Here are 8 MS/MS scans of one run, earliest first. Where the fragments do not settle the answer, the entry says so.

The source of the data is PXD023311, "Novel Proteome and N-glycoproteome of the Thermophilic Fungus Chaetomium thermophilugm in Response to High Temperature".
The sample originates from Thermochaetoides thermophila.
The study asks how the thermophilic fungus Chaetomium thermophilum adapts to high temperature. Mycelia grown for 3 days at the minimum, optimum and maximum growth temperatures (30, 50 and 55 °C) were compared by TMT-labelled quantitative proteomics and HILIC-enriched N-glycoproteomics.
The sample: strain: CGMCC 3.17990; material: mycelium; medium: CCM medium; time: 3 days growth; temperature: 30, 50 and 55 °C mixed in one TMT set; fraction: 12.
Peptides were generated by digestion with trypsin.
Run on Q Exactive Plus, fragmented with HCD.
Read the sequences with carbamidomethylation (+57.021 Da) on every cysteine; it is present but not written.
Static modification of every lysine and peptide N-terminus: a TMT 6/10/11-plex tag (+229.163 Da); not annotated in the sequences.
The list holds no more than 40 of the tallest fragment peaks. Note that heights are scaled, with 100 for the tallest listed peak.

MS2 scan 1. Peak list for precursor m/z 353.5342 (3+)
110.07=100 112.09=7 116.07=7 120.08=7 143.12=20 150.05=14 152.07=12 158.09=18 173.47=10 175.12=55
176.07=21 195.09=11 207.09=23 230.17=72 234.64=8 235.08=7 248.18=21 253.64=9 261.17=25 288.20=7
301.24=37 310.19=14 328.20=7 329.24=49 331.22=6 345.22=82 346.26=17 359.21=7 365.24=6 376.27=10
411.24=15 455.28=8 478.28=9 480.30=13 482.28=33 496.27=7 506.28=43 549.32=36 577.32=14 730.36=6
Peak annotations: none made
Assignment: not identified

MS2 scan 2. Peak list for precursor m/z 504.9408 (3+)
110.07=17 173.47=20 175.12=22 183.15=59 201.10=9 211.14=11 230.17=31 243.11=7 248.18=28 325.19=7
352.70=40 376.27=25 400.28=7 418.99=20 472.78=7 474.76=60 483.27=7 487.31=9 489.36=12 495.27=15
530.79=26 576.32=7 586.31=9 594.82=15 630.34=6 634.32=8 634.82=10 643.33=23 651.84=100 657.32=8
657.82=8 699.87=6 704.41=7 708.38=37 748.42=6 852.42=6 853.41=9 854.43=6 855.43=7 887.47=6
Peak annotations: none made
Assignment: no peptide assigned

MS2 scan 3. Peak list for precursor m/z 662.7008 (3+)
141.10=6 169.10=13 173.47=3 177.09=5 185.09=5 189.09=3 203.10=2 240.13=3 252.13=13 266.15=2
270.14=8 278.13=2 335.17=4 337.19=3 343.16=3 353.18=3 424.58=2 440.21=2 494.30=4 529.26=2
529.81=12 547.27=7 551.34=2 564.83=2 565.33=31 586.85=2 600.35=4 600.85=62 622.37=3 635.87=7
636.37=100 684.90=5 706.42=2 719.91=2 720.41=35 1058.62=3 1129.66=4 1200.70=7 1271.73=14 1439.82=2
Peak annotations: 636.37 b9^2 | 600.85 b8^2 | 720.41 b11^2 | 565.33 b7^2 | 1271.73 b9 | 169.10 internal AP | 252.13 internal PAT-H2O | 529.81 b6^2 | 270.14 internal PAT | 1200.70 b8 | 547.27 y6 | 141.10 internal AP-CO | 177.09 y2 | 684.90 b10^2 | 185.09 internal TT-H2O | 494.30 b5^2 | 1129.66 b7 | 337.19 internal APAP | 343.16 internal EAAA | 189.09 internal TS | 240.13 internal AAP | 1058.62 b6 | 278.13 y3 | 529.26 y6-H2O | 266.15 internal PAP | 203.10 internal TT | 1439.82 b11
Assignment: KEEAAAAAAPAPATTSA, probability 0.99

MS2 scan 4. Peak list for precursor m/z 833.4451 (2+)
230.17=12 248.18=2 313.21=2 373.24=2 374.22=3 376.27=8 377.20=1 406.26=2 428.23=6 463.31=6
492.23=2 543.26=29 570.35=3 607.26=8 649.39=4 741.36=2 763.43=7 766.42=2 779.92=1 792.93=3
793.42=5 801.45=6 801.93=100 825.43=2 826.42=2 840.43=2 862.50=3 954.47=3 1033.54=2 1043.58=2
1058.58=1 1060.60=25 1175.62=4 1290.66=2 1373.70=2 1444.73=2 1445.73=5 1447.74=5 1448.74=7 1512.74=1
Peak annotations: 230.17 tag ion | 376.27 y1 | 801.45 p-CH4SO^2 | 570.35 y3 | 377.20 b1
Assignment: M(ox)FAEQMIGHK, probability 0.85

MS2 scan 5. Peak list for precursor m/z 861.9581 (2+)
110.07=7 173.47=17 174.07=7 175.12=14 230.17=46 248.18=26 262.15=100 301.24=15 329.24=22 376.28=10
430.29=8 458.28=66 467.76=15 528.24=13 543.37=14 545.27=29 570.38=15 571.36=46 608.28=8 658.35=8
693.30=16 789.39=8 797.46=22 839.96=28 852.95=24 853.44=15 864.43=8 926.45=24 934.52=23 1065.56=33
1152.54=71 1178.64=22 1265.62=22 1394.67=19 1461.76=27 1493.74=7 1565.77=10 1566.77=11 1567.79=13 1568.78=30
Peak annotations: 262.15 y2 | 1152.54 y10 | 458.28 b2 | 230.17 tag ion | 571.36 b3 | 1065.56 b7 | 545.27 y5 | 1461.76 b11 | 852.95 p-H2O^2 | 926.45 y8 | 934.52 b6 | 1178.64 b8 | 329.24 b1 | 797.46 b5 | 1265.62 y11 | 1394.67 y12 | 301.24 a1 | 467.76 b6^2 | 853.44 p-NH3^2 | 175.12 y1 | 543.37 a3 | 528.24 y5-NH3 | 658.35 y6 | 608.28 internal PEHMI | 789.39 y7 | 430.29 a2 | 110.07 imm(H)
Assignment: VELPEHMIPADSR, probability 0.99

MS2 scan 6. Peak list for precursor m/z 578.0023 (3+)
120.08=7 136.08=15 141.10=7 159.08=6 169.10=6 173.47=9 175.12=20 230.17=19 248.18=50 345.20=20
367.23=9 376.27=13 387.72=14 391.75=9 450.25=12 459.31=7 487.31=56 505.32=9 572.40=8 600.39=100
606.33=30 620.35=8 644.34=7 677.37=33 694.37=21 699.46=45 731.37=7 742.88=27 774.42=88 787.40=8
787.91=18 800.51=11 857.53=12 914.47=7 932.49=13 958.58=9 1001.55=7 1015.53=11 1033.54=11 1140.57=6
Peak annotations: 600.39 b4 | 774.42 y8 | 487.31 b3 | 699.46 b5 | 677.37 y7 | 606.33 y6 | 175.12 y1 | 230.17 tag ion | 387.72 y8^2 | 932.49 y10 | 450.25 y4 | 857.53 b7 | 800.51 b6 | 1033.54 y11 | 1015.53 y11-H2O | 958.58 b8 | 572.40 a4 | 459.31 a3 | 914.47 y10-H2O | 120.08 imm(F) | 141.10 internal PA-CO | 159.08 internal TG | 169.10 internal PA
Assignment: GTVIVTGTPAGVGFAR, probability 0.99

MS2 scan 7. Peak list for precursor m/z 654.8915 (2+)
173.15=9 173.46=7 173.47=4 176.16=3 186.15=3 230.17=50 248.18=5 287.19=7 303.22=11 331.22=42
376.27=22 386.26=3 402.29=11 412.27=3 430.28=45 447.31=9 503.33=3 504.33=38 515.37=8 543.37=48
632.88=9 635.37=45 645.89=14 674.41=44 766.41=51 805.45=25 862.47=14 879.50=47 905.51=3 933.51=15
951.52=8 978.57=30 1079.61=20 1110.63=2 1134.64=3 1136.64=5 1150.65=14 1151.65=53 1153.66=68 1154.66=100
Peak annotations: 766.41 y5 | 230.17 tag ion | 543.37 b3 | 879.50 y6 | 635.37 y4 | 430.28 b2 | 674.41 b4 | 331.22 b1 | 504.33 y3 | 978.57 y7 | 805.45 b5 | 376.27 y1 | 933.51 b7 | 862.47 b6 | 645.89 p-H2O^2 | 402.29 a2 | 303.22 a1 | 447.31 y2 | 515.37 a3 | 412.27 b2-H2O | 905.51 a7
Assignment: TVLMMGAK, probability 0.99

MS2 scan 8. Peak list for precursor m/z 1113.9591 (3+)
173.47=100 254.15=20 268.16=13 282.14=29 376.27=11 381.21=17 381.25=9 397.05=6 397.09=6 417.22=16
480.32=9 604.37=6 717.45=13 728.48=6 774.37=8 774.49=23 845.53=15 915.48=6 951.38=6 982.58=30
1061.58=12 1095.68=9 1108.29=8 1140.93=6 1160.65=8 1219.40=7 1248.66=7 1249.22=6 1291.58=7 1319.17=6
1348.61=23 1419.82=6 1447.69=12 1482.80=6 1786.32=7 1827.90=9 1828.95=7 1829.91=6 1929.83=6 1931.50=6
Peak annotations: 982.58 y7 | 774.49 y5 | 845.53 y6 | 717.45 b4 | 1061.58 b8 | 376.27 y1 | 1095.68 y8 | 1160.65 b9 | 1108.29 p-NH3^3 | 604.37 b3 | 1482.80 b28^2
Assignment: FNLLSAGEVAGSALAQTGSQLIHAGELVK, probability 0.90